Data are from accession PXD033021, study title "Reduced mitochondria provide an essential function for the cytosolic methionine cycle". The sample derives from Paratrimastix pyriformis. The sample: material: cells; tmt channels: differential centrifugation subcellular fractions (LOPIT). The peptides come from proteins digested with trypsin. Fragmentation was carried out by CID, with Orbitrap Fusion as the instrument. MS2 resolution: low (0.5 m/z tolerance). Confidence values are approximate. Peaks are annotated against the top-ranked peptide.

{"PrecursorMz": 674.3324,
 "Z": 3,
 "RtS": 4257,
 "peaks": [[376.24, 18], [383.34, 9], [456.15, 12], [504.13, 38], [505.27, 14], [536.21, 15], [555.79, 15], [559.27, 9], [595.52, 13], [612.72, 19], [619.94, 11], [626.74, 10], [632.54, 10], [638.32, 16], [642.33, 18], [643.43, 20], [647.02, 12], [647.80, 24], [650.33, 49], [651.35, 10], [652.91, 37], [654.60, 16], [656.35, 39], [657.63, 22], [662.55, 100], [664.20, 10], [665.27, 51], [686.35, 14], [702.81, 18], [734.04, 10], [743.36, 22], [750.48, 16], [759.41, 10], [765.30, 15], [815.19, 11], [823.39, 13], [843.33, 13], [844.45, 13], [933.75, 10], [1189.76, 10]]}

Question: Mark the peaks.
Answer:
376.24 → y1
383.34 → b5²⁺
456.15 → y5²⁺
536.21 → y2
555.79 → b8²⁺
612.72 → b9²⁺
650.33 → b4 or y3
686.35 → y9²⁺ or b10²⁺
765.30 → b5
823.39 → b12²⁺

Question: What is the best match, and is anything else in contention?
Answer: [+229.1629]-GHLLDTEDNM[+15.9949]NC[+57.0215]K[+229.1629], 99%

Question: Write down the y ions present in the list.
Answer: y1, y2 and y5.